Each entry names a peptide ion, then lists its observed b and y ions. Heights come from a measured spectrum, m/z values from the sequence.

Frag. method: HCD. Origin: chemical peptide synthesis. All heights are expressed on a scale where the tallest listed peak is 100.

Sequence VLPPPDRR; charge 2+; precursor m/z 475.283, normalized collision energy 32
175.119 20 y1
213.160 6 b2
272.154 3 y4++
320.680 22 y5++
331.220 11 y2
369.206 100 y6++
425.748 6 y7++
543.300 5 y4
640.353 7 y5
737.405 11 y6

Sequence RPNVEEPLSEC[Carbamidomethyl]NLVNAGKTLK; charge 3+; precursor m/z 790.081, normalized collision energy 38
147.113 11 y1
254.161 7 b2
260.197 6 y2
361.245 10 y3
363.182 6 b6++
368.204 3 b3
411.709 11 b7++
467.272 12 b4
489.340 3 y4
511.767 3 b9++
546.361 12 y5
596.315 26 b5
617.398 12 y6
725.358 100 b6
731.441 22 y7
822.410 5 b7
830.509 20 y8
935.495 29 b8
943.594 4 y9
1004.499 12 b18++
1022.527 14 b9
1057.636 5 y10
1151.569 17 b10
1217.667 2 y11
1311.600 3 b11
1346.710 1 y12
1425.643 5 b12
1433.742 4 y13

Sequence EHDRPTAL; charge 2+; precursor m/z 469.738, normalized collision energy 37
132.102 42 y1
203.139 16 y2
267.109 26 b2
269.622 2 b4++
304.187 2 y3
318.148 3 b5++
368.672 5 b6++
382.136 3 b3
401.239 11 y4
404.191 4 b7++
405.217 51 y7++
538.237 6 b4
557.341 30 y5
672.367 100 y6
736.337 4 b6
807.374 8 b7
809.426 8 y7

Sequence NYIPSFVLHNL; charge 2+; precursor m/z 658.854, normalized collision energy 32
278.114 82 b2
383.204 38 y3
391.198 64 b3
463.758 18 y8++
496.288 17 y4
595.356 4 y5
742.425 8 y6
829.457 9 y7
926.509 100 y8
1039.594 9 y9

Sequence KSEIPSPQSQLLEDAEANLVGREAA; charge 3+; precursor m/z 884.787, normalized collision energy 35
161.092 7 y2
173.092 5 b3++
216.134 7 b2
345.177 12 b3
434.232 7 b8++
446.236 18 y4
458.261 87 b4
477.748 5 b9++
503.257 100 y5
541.777 13 b10++
555.314 10 b5
598.320 29 b11++
602.326 69 y6
642.346 38 b6
654.862 9 b12++
715.410 25 y7
719.383 7 b13++
739.398 6 b7
776.896 6 b14++
812.415 14 b15++
829.453 48 y8
867.457 18 b8
876.936 3 b16++
900.490 46 y9
912.455 10 b17++
954.489 7 b9
969.476 5 b18++
1026.018 7 b19++
1029.532 26 y10
1082.548 25 b10
1100.569 16 y11
1195.632 16 b11
1215.596 15 y12
1308.716 5 b12
1344.639 9 y13

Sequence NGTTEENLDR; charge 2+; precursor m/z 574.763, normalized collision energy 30
172.072 22 b2
175.119 23 y1
273.119 21 b3
290.146 14 y2
403.230 7 y3
438.707 10 y7++
517.273 25 y4
646.315 55 y5
775.358 57 y6
859.379 3 b8
876.406 100 y7
977.453 25 y8
1034.475 11 y9

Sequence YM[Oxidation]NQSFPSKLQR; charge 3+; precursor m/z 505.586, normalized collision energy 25
175.119 4 y1
311.106 14 b2
316.198 2 y5++
364.724 35 y6++
416.262 7 y3
425.149 2 b3
438.259 5 y7++
481.775 11 y8++
544.357 4 y4
545.804 8 y9++
553.208 3 b4
602.825 100 y10++
631.389 9 y5
640.240 8 b5
676.343 35 y11++
728.441 32 y6
787.308 4 b6
875.510 3 y7
962.542 5 y8

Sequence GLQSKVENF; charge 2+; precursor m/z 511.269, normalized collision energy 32
166.086 90 y1
171.113 74 b2
280.129 37 y2
299.171 30 b3
386.203 22 b4
508.240 9 y4
514.298 13 b5
613.367 35 b6
636.335 23 y5
723.367 100 y6
742.409 28 b7
851.426 43 y7
856.452 20 b8

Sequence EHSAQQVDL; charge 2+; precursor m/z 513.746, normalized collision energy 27
132.102 30 y1
247.129 83 y2
267.109 8 b2
277.122 12 b5++
341.151 25 b6++
346.197 6 y3
354.141 5 b3
390.685 8 b7++
425.178 8 b4
448.199 6 b8++
474.256 2 y4
553.237 38 b5
681.295 100 b6
780.363 61 b7
895.390 36 b8

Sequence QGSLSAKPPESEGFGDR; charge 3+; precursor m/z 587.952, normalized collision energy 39
175.119 44 y1
186.087 13 b2
273.119 11 b3
290.146 2 y2
347.167 14 y3
494.236 10 y4
497.217 37 y9++
498.261 3 b10++
545.744 100 y10++
551.257 53 y5
609.791 5 y11++
680.300 14 y6
767.332 58 y7
817.394 2 y16++
896.374 25 y8
993.427 84 y9
1090.480 83 y10

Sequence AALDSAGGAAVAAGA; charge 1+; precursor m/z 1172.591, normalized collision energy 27
529.262 11 b6
586.283 13 b7
643.305 39 b8
644.336 15 y9
714.342 79 b9
785.379 100 b10
884.447 56 b11
955.484 40 b12
1026.521 21 b13
1083.543 36 b14

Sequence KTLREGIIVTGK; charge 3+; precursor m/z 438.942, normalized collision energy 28
147.113 8 y1
204.134 12 y2
259.171 1 y5++
305.182 18 y3
399.745 4 b7++
404.250 10 y4
456.287 6 b8++
486.795 2 y9++
505.821 3 b9++
517.334 8 y5
543.338 22 y10++
556.345 1 b10++
584.856 9 b11++
593.861 100 y11++
687.440 1 y7
798.483 6 b7
911.567 4 b8
1010.636 1 b9

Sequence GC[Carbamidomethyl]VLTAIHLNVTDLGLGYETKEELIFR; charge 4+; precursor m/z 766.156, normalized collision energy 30
175.119 16 y1
218.059 100 b2
317.128 43 b3
322.187 10 y2
430.212 8 b4
435.271 6 y3
518.295 8 y8++
531.260 2 b5
548.355 6 y4
589.821 6 b11++
664.348 6 y10++
677.398 6 y5
692.859 18 y11++
749.401 12 y12++
777.912 22 y13++
783.081 31 y20+++
806.441 18 y6
820.776 8 y21+++
834.454 27 y14++
844.455 10 y22+++
878.138 39 y23+++
891.967 12 y15++
915.832 49 y24+++
942.491 18 y16++
948.855 37 y25+++
992.025 6 y17++
1035.583 18 y8
1049.047 22 y18++
1079.567 2 b10
1105.589 24 y19++
1164.626 10 y9
1174.118 22 y20++
1178.635 6 b11
1384.711 10 y11
1554.816 6 y13

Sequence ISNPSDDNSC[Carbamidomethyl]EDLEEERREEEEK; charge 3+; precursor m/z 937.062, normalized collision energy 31
201.123 21 b2
203.103 3 y3++
315.166 6 b3
488.246 9 y7++
617.289 6 y9++
738.352 33 y11++
795.866 9 y12++
860.387 9 y13++
940.402 12 y14++
983.918 21 y15++
1040.940 55 y16++
1098.453 36 y17++
1104.528 3 y8
1138.472 6 b19++
1199.483 42 y19++
1233.571 6 y9
1248.009 100 y20++
1305.031 12 y21++
1332.036 9 b22++
1348.547 18 y22++
1475.697 9 y11